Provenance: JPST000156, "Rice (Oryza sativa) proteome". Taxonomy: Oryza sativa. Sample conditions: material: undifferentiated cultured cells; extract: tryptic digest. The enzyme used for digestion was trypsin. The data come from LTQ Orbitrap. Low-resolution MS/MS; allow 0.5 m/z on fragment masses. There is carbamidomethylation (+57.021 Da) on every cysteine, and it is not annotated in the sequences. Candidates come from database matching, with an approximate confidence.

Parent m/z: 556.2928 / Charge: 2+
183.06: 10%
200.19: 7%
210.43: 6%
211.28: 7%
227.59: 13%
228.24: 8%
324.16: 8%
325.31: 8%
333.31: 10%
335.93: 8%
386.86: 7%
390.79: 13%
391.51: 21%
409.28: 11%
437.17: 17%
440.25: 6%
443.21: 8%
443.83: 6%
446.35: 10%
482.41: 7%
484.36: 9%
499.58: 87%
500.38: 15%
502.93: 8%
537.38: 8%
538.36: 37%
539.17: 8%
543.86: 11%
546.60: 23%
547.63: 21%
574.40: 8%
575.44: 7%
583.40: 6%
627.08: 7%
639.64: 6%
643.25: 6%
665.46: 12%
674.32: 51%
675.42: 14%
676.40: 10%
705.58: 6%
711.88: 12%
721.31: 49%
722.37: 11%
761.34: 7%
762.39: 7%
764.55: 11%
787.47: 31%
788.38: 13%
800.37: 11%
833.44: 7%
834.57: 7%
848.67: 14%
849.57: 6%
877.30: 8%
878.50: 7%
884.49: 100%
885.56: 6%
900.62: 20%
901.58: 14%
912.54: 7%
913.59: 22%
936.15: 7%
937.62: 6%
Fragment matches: 333.31 y3+; 574.40 y6+; 721.31 y7+; 884.49 y8+; 499.58 y9++; 228.24 b2+; 538.36 b4+; 211.28 b2-NH3+; 761.34 b7-H2O+; 877.30 b8-NH3+; 539.17 b4+ isotope; 885.56 y8+ isotope
Interpretation: NLYFAIGDAK
Est. probability: 99%
Other candidates: none
Modified residues: none | Elemental formula: C52H78N12O15 | Explained intensity: 36% | Backbone bonds with an ion: 5 of 9 | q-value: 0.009 | Neutral mass: 1110.571 Da